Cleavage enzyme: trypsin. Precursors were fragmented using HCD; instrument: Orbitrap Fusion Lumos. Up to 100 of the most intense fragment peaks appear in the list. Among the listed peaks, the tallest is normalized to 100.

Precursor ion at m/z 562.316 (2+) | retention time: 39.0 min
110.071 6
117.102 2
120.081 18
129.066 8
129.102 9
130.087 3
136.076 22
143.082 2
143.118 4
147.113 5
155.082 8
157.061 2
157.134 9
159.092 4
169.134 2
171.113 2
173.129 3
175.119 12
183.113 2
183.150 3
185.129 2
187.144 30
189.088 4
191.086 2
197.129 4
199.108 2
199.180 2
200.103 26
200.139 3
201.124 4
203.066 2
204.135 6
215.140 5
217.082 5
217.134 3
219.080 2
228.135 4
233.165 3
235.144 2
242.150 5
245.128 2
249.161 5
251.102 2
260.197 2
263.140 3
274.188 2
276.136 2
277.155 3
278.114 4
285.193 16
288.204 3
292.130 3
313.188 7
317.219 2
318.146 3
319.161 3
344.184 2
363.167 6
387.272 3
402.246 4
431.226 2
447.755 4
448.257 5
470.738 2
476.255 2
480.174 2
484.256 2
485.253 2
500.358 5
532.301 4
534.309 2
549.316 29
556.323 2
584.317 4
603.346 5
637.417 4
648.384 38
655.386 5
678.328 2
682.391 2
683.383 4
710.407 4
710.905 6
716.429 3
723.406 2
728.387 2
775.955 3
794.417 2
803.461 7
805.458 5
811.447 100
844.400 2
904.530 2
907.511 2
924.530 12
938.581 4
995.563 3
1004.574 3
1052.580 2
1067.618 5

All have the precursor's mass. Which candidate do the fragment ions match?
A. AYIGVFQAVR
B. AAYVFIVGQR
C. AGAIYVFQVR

C, namely AGAIYVFQVR.

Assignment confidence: confident
Assignments: 120.081 (Imm-F), 129.066 (b2), 136.076 (Imm-Y), 157.134 (int(AI-CO)), 175.119 (y1), 185.129 (int(AI)), 200.103 (b3), 200.139 (int(QV-CO)), 228.135 (int(QV)), 235.144 (int(YV-CO)), 242.150 (int(GAI)), 249.161 (int(IY-CO)), 263.140 (int(YV)), 274.188 (y2), 276.136 (int(FQ)), 277.155 (int(IY)), 285.193 (a4), 313.188 (b4), 402.246 (y3), 448.257 (a5), 476.255 (b5), 549.316 (y4), 648.384 (y5), 794.417 (y6-NH3), 811.447 (y6), 907.511 (y7-NH3), 924.530 (y7), 995.563 (y8)